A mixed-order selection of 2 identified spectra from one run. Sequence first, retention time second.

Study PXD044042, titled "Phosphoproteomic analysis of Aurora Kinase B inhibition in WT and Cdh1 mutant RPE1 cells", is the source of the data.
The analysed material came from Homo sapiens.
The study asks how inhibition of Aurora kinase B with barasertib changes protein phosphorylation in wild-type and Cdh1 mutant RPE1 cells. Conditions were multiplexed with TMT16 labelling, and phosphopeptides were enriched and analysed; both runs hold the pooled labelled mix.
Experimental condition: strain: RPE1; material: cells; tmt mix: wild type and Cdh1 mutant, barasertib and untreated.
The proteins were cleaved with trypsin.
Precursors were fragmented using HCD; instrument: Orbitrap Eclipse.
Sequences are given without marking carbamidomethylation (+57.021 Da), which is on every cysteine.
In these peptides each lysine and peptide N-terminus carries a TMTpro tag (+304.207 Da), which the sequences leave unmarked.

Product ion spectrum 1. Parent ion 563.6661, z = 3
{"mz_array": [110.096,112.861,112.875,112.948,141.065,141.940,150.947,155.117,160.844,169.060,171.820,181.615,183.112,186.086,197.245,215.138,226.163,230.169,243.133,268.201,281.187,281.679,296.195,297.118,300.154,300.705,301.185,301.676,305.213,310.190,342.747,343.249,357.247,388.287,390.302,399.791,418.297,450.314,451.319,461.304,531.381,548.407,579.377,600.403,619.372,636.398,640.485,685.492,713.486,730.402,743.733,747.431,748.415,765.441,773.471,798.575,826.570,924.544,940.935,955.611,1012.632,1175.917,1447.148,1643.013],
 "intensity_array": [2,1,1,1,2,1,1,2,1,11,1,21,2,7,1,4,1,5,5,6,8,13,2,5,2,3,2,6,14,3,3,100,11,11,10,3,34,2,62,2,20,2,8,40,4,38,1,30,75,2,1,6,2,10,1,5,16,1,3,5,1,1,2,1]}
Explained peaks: b4-H3PO4 713.486, y1 451.319, b3-H3PO4 600.403, y3 636.398, b1 418.297, b2 531.381, b5-H3PO4 826.570, intact tag 305.213, y2-NH3(2+) 281.679, a1 390.302, y4 765.441, y2 579.377, internal GQ 186.086, y4-H2O 747.431, internal LE 243.133, b6-H3PO4 955.611, internal LE-CO 215.138, y3-NH3 619.372, y3-NH3(2+) 310.190, y4-NH3 748.415, internal LEG 300.154, y1(2+) 226.163, b5 924.544, b7-H3PO4 1012.632
Interpretation: ILS(ph)LLEGQK
Reliability: 99%
Other contenders: none in contention
Eluted at 117.5 min

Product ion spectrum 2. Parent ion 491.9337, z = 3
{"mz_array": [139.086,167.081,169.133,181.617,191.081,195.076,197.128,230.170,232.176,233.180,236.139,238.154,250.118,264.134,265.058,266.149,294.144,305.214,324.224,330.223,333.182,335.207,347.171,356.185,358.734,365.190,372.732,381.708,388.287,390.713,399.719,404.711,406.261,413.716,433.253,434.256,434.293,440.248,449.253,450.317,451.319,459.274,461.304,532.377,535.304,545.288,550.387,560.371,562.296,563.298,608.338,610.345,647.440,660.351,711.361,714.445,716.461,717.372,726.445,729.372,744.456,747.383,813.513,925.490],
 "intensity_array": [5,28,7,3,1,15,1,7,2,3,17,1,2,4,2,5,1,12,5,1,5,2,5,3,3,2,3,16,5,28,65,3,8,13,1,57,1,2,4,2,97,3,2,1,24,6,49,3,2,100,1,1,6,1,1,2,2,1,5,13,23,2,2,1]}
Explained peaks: b2 563.298, y1 451.319, b1 434.256, y2 550.387, a2 535.304, b4-H3PO4 729.372, intact tag 305.214, a1 406.261, internal PV-CO 169.133, y3 647.440, b2-H2O 545.288, y3(2+) 324.224, y4-H3PO4(2+) 358.734, p-H3PO4(3+) 459.274, y4-H3PO4 716.461, internal PS(ph) 265.058, y5-H3PO4 813.513, internal PV 197.128, b6-H3PO4 925.490, y1-NH3 434.293, b3 660.351, y2-H2O 532.377
Interpretation: EEPS(ph)PVK
Reliability: 99%
Other contenders: none in contention
Eluted at 17.0 min